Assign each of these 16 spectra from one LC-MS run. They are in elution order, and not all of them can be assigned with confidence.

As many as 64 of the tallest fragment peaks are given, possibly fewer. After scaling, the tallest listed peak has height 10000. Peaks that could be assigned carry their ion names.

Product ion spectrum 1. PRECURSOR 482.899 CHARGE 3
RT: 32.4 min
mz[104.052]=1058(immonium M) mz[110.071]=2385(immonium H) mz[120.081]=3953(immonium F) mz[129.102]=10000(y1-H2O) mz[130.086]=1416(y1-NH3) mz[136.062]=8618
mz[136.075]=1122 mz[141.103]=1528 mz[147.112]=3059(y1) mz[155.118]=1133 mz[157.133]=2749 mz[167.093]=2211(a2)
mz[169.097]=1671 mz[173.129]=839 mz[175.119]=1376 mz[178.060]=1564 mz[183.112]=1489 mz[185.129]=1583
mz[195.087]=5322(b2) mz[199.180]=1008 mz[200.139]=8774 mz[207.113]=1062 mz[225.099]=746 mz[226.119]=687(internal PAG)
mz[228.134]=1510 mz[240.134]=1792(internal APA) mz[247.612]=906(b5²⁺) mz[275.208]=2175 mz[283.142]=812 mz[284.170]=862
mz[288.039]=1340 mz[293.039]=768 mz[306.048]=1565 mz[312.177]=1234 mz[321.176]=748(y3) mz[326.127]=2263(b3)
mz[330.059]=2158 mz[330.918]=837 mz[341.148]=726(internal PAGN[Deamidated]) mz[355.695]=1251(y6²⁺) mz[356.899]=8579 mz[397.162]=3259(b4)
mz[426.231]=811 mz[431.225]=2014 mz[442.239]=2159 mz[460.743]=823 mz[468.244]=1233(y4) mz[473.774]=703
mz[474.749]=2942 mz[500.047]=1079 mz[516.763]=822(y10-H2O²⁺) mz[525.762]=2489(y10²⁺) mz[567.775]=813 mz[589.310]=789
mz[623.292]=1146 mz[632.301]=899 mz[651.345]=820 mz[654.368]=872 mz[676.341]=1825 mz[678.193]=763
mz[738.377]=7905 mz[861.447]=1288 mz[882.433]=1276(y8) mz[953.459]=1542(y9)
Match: GHMAPAGN[Deamidated]NKFSSK - good; GHMAPAGNN[Deamidated]KFSSK - speculative
Too few site-determining ions to place the modification firmly.
Elemental formula: C61H95N19O20S
Protein's organism: Homo sapiens

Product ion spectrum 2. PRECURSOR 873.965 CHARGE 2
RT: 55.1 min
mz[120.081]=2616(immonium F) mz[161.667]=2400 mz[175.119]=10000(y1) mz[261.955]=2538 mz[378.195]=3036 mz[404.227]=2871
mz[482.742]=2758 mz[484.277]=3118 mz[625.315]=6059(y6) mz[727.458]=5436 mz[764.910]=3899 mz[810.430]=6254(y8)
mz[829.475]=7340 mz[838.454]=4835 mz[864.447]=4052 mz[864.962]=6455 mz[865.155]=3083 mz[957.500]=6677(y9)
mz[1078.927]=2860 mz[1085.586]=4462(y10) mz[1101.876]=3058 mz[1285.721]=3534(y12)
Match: AFGGQSLKFGKGGQAHR at M+1 - good
Elemental formula: C77H120N26O21

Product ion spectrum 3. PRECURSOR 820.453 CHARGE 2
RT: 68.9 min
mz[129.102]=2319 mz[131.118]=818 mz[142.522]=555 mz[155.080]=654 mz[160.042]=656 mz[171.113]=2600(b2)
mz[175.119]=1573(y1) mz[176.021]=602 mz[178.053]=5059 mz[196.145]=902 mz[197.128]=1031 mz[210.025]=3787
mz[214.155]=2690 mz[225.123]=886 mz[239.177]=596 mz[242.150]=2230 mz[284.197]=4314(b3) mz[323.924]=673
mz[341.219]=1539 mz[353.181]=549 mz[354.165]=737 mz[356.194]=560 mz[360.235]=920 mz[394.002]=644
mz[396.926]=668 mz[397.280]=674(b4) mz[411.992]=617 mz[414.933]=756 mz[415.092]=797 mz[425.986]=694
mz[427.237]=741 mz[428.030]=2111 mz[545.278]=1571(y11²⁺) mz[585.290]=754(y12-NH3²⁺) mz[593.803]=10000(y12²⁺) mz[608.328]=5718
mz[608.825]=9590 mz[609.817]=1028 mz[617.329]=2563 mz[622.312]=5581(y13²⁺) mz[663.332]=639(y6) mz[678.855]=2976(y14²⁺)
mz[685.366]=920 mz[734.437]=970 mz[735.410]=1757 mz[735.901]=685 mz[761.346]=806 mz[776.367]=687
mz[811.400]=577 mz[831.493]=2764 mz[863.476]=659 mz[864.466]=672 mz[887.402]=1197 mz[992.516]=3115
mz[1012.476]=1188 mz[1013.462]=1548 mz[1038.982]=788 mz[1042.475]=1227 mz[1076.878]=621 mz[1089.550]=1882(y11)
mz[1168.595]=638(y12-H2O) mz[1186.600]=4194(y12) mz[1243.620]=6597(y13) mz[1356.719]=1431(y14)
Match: AVILGPPGSGKGTVCQR - good
Elemental formula: C70H122N22O21S
Protein's organism: Homo sapiens

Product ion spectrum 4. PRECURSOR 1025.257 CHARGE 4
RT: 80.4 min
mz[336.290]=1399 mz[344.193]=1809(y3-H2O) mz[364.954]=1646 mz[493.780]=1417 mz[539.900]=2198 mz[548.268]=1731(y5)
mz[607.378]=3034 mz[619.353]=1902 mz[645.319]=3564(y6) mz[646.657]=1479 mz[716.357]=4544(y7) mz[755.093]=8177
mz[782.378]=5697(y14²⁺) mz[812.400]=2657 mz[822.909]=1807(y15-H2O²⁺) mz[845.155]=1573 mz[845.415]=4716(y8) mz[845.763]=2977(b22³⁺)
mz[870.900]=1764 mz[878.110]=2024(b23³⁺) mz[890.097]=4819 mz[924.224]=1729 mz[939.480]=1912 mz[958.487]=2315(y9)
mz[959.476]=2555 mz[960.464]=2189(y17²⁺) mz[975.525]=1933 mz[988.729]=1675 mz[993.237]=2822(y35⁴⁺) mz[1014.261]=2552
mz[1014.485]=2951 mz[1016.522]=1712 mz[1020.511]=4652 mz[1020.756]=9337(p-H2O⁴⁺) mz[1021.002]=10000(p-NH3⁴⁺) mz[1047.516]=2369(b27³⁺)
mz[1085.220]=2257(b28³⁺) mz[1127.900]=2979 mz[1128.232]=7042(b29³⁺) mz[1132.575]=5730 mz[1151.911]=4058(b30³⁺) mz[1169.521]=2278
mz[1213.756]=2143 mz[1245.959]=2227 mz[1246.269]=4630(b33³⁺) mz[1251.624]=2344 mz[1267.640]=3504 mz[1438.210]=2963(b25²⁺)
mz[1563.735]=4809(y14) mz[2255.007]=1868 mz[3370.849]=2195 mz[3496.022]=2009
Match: KSEHLSVRPQTALEEN[Deamidated]ETQKEVPQDQHLEAPADQSK - tentative; KSEHLSVRPQTALEENETQKEVPQDQHLEAPADQSK at M+1 - speculative; KSEHLSVRPQTALEENETQ[Deamidated]KEVPQDQHLEAPADQSK - speculative; KSEHLSVRPQ[Deamidated]TALEENETQKEVPQDQHLEAPADQSK - speculative
Protein's organism: Homo sapiens

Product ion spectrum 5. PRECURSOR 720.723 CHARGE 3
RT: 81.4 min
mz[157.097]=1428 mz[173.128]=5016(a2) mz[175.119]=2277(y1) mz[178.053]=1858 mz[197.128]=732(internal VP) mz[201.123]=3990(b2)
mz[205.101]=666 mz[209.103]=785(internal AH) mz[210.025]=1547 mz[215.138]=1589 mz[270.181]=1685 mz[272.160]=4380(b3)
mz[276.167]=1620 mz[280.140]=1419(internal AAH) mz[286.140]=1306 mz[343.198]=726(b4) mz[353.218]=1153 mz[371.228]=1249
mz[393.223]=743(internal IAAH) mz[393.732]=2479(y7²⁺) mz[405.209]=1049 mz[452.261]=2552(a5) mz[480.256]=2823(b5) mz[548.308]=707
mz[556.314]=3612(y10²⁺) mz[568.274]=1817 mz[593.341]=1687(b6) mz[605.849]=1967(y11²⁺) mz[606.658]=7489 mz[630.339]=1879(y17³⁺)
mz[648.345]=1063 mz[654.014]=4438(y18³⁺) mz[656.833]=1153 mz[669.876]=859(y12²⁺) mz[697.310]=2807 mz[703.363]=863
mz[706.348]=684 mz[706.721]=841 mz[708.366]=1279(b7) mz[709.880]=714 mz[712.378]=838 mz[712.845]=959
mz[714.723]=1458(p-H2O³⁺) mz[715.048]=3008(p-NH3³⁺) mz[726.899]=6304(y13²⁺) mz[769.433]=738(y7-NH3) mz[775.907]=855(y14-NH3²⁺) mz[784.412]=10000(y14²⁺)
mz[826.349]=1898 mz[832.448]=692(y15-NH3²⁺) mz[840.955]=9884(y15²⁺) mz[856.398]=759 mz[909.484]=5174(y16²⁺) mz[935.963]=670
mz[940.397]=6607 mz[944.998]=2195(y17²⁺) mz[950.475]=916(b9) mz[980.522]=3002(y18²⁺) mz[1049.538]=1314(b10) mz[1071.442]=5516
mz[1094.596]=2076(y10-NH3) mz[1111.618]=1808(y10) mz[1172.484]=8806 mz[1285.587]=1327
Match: SIAAHLDNQVPVESPRAISR - firm
Elemental formula: C92H154N30O30
Protein's organism: Homo sapiens
Cleavage: one end was not made by the enzyme

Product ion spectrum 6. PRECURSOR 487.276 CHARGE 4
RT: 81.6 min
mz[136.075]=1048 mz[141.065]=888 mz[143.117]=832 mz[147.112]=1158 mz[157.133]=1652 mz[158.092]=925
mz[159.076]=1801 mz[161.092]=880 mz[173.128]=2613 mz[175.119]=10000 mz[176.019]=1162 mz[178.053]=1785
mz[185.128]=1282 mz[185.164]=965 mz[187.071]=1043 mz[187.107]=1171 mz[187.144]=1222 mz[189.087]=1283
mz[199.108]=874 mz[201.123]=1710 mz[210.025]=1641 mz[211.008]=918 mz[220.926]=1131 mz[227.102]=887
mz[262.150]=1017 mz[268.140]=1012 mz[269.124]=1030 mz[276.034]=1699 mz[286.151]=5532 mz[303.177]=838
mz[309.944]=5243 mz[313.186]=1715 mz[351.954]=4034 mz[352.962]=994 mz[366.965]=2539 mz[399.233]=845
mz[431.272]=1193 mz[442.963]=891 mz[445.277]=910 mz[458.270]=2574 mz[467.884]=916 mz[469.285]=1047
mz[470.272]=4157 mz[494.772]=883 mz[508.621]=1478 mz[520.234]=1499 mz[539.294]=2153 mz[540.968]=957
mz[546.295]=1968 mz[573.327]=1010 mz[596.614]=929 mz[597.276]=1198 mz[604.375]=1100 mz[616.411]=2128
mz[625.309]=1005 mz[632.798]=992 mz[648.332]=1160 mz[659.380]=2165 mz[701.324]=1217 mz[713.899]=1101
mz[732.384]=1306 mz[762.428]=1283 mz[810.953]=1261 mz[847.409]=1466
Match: no confident match

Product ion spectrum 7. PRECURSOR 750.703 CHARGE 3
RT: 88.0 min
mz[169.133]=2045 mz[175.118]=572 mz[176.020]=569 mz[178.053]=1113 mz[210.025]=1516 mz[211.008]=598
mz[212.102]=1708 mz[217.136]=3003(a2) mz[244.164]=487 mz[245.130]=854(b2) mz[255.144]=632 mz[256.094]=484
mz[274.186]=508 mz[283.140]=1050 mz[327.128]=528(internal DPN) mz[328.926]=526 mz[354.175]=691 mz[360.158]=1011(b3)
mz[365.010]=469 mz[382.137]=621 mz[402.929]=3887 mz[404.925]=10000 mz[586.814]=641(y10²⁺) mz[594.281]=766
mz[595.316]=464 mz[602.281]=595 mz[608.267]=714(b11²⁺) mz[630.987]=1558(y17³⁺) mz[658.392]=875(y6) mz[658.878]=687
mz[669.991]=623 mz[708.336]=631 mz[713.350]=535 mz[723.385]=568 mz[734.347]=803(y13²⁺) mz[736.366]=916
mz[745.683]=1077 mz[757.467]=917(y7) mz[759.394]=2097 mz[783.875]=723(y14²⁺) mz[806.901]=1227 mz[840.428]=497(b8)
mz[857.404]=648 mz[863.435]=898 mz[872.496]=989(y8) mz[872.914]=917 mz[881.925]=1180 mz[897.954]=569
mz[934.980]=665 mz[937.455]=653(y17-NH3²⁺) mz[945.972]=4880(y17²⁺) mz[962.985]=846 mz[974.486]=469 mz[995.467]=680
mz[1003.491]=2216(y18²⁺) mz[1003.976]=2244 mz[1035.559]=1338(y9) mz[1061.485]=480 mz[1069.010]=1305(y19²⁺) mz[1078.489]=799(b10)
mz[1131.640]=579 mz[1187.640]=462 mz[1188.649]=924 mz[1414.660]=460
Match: IMDPNIVGSEHYDVARGVQK + a sodium ion in place of a proton (+21.982 Da) (site open) - good
Protein's organism: Homo sapiens

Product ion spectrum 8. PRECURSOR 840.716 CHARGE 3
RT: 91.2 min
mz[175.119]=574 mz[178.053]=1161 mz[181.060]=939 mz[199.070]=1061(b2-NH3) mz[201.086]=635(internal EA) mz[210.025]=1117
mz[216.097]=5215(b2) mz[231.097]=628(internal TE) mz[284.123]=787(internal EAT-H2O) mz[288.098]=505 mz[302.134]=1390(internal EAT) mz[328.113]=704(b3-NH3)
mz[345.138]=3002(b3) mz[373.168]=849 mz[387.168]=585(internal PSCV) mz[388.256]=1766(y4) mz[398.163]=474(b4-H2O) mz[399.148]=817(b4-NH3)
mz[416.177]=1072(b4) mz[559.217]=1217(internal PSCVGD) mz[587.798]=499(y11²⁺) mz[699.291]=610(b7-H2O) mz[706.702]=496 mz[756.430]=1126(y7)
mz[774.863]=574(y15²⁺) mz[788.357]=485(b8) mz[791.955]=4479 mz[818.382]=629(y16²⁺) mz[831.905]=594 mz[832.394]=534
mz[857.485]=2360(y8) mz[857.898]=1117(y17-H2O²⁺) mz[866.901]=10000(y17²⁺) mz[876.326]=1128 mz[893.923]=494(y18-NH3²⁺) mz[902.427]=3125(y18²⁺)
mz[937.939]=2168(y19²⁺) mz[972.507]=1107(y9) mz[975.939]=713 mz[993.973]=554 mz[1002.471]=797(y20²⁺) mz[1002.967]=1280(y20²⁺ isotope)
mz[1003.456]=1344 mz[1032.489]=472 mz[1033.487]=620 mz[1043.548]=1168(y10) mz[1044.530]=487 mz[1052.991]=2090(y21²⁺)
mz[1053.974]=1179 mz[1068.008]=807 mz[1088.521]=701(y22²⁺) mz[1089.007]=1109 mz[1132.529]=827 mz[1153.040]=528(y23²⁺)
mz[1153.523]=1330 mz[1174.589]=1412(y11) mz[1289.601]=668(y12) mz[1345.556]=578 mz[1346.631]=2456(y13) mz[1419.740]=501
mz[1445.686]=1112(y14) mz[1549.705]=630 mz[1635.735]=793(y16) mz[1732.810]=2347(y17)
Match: SQEATEAAPSCVGDMADTPRDAGLK - firm
Elemental formula: C101H166N30O41S2
Protein's organism: Homo sapiens

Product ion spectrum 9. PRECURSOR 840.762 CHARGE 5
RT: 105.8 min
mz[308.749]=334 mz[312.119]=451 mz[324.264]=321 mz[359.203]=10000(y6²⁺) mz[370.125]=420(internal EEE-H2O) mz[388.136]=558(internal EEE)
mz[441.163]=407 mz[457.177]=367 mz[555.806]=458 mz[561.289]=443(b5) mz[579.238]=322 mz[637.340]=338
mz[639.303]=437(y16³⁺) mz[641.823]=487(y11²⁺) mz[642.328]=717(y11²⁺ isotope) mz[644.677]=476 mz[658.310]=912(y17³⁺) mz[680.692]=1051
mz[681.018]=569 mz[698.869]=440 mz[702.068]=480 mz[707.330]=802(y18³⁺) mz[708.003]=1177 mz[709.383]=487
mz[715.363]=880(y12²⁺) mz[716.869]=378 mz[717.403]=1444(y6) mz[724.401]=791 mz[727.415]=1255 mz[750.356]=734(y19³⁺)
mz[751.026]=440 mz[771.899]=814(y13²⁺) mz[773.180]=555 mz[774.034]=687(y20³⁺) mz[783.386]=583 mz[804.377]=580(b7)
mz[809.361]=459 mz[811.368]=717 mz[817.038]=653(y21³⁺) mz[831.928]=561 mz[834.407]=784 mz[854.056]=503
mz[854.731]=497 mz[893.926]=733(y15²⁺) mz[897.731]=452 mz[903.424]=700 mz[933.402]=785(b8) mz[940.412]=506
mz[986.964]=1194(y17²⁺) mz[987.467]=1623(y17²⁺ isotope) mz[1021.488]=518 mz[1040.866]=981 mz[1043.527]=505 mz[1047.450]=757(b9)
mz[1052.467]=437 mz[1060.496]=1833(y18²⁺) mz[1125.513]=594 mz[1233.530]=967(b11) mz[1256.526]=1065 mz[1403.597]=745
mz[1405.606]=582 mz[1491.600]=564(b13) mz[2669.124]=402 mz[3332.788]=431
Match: SSVMRENENGEEEEEEAEFGEEDLFHQQGDPRTTSR at M+2 - good
Elemental formula: C170H257N51O72S
Protein's organism: Homo sapiens

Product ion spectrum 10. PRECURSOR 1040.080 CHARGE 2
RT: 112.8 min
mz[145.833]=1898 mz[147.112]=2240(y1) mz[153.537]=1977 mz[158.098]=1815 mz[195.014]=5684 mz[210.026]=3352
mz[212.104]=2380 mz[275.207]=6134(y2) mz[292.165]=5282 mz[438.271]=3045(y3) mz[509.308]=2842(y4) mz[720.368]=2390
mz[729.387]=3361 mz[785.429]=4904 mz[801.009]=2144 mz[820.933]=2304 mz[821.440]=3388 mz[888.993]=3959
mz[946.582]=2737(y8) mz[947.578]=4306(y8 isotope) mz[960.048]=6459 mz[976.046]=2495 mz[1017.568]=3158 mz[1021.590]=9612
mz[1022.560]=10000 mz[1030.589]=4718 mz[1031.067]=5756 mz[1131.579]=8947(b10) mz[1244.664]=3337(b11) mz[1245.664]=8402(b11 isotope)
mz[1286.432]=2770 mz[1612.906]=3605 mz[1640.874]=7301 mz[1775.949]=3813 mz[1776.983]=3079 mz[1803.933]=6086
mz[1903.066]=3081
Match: TSLSFLNRPDLPNLAYKK at M+2 - tentative; TSLSFLNRPDLPN[Deamidated]LAYKK at M+1 - speculative
Deamidation and a 13C precursor both add about 1 Da.
Protein's organism: Homo sapiens

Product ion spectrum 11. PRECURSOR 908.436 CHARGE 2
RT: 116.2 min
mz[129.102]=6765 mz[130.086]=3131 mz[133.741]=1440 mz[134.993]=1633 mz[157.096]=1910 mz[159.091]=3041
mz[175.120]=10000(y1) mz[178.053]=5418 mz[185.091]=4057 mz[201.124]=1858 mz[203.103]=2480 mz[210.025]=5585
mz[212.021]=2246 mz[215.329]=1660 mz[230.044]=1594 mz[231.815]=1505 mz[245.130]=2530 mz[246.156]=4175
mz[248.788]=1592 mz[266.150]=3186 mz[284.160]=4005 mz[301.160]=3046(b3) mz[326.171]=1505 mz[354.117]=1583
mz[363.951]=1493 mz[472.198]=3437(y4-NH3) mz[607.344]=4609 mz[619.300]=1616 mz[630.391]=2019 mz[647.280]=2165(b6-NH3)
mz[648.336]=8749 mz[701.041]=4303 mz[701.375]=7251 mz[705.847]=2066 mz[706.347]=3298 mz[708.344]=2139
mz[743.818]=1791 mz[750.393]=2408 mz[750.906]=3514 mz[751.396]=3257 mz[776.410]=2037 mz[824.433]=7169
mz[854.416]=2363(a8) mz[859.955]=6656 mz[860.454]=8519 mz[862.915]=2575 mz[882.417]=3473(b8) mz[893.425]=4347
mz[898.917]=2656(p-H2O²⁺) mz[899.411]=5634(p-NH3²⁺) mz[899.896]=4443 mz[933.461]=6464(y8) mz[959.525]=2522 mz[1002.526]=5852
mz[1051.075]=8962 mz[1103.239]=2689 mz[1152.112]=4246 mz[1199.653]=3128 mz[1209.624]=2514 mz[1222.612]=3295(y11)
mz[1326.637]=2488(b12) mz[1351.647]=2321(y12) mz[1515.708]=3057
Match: SGRYEAAFPFLSPC[Carbamidomethyl]GR at M+1 - good
Elemental formula: C81H119N23O23S
Protein's organism: Homo sapiens

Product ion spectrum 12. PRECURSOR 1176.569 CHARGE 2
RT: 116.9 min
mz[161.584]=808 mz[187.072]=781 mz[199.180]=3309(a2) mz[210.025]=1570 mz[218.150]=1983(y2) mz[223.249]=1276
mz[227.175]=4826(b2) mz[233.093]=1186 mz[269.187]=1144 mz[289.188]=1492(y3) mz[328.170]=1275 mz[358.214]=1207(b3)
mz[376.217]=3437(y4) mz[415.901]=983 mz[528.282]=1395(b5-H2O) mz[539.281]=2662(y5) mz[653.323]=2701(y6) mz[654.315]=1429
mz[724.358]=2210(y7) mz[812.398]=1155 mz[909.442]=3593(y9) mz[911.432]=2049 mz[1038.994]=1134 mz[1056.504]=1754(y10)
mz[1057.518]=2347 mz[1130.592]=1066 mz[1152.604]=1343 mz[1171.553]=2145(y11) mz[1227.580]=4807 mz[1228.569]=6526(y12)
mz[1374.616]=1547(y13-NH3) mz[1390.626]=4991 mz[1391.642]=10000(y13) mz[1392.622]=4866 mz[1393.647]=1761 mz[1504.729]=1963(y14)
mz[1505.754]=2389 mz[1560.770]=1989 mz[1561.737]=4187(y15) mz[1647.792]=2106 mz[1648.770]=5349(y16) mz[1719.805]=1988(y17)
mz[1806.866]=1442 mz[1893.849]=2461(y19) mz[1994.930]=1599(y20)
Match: IIMTSSASGIYGN[Deamidated]FGQANYSAAK - fair; ILMTSSASGIYGN[Deamidated]FGQANYSAAK - speculative
The I/L forms fit the peaks equally well.

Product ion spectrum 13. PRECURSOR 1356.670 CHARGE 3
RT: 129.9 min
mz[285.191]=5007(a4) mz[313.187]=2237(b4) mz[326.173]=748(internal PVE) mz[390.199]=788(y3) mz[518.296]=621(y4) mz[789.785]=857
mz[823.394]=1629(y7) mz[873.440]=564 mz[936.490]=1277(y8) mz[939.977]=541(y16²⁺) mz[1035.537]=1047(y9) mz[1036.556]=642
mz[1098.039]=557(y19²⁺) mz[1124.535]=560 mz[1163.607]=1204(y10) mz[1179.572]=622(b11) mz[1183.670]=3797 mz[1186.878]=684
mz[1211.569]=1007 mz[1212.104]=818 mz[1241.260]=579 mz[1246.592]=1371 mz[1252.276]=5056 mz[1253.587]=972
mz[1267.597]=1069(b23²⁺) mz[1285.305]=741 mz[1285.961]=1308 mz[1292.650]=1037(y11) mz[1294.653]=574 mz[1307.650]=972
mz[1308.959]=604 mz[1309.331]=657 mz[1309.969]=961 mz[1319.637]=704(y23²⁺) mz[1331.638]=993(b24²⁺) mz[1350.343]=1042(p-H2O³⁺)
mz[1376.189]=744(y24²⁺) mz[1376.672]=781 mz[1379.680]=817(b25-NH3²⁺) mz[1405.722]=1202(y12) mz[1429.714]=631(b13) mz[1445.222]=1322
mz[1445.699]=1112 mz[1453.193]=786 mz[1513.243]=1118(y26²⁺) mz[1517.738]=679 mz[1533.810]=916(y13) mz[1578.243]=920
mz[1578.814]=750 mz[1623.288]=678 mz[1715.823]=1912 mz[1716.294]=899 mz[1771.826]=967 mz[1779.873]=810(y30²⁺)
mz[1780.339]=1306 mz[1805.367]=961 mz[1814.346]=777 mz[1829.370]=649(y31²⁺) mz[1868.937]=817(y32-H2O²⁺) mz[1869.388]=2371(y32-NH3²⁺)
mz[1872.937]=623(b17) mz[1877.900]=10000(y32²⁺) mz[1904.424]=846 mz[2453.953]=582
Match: AAAVPVEFQEHHLSEVQNMASEEKLEQVLSSMKENK at M+1 - good
Elemental formula: C174H280N48O60S2
Protein's organism: Homo sapiens

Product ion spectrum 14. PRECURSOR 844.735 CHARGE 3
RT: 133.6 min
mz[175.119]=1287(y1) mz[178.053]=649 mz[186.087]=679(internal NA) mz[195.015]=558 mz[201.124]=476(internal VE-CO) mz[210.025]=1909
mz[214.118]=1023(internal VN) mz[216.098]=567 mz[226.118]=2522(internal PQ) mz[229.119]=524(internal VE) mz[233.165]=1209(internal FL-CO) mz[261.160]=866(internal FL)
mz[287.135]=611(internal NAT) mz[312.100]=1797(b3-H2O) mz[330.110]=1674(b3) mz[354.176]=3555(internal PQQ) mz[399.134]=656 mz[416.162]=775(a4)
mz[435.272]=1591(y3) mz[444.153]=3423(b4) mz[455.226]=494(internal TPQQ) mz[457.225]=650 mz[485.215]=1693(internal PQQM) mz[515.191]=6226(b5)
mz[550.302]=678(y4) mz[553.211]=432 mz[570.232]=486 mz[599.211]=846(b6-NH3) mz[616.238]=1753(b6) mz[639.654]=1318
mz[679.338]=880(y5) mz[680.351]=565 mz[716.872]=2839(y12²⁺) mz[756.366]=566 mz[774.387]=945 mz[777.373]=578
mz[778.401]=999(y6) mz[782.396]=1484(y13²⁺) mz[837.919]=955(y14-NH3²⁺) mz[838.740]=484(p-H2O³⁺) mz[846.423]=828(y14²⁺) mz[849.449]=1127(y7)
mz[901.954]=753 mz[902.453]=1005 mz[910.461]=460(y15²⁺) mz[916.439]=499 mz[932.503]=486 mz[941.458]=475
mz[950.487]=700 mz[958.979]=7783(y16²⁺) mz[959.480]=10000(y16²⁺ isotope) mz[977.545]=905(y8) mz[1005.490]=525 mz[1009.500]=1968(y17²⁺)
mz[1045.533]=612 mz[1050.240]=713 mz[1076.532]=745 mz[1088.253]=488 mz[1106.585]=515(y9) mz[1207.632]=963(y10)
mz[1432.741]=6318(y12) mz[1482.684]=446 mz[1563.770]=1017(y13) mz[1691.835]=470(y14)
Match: C[Pyro-carbamidomethyl]SVNATPQQMPQTEKAVEDFLR - fair

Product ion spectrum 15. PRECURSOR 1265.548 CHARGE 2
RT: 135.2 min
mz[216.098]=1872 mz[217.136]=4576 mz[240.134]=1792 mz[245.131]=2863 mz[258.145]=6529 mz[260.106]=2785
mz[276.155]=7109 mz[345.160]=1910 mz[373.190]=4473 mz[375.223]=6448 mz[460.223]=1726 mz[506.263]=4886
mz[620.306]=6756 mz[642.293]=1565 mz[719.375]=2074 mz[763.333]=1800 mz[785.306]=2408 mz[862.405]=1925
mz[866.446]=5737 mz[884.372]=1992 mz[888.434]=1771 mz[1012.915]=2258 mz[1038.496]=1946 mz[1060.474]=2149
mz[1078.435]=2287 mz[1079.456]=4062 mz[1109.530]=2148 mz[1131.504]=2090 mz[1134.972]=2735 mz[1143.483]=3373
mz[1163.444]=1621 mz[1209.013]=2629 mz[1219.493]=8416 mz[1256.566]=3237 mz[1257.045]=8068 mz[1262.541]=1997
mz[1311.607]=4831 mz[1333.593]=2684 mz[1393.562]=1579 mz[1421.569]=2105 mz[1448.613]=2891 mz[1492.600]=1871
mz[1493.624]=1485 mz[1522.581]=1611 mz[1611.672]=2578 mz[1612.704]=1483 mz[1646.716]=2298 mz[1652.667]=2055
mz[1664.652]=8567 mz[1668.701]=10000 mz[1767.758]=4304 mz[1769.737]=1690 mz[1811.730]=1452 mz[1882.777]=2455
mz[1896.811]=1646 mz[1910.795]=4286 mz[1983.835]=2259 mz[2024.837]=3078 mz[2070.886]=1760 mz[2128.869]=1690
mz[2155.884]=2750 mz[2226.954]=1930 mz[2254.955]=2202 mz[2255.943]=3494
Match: not identified

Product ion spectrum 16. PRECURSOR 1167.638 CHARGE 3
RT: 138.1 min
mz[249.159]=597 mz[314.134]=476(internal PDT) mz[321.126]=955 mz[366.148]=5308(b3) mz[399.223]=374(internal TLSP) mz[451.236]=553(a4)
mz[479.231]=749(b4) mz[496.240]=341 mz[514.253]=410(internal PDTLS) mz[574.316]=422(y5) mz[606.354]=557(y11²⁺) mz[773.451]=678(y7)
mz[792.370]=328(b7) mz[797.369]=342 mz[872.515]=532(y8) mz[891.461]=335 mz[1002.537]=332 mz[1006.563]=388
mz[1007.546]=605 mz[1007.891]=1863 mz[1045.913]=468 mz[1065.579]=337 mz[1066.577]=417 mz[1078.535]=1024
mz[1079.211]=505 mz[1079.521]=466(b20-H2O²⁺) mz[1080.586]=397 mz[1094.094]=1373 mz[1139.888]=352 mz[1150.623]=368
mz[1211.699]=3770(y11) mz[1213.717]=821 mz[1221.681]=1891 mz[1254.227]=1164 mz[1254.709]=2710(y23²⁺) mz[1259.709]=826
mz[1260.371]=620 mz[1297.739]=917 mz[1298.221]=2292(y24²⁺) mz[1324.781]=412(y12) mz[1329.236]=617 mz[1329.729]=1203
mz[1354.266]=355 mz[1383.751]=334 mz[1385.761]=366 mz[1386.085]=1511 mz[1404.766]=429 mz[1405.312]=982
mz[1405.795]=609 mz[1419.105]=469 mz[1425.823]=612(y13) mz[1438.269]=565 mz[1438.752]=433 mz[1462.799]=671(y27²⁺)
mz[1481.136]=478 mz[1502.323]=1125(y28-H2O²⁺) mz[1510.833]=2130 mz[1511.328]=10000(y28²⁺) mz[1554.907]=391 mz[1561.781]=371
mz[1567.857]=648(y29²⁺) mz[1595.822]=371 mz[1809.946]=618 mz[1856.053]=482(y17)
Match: AMYLPDTLSPADQLKSTLQ[Deamidated]TLPEIVAKEAQVK at M+1 - fair; AMYLPDTLSPADQLKSTLQTLPEIVAKEAQVK at M+2 - speculative; AMYLPDTLSPADQ[Deamidated]LKSTLQTLPEIVAKEAQVK at M+1 - speculative
Deamidation and a 13C precursor both add about 1 Da.

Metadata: Species listed for the study: Homo sapiens and Mus musculus. The digestion used trypsin. Run on Q Exactive.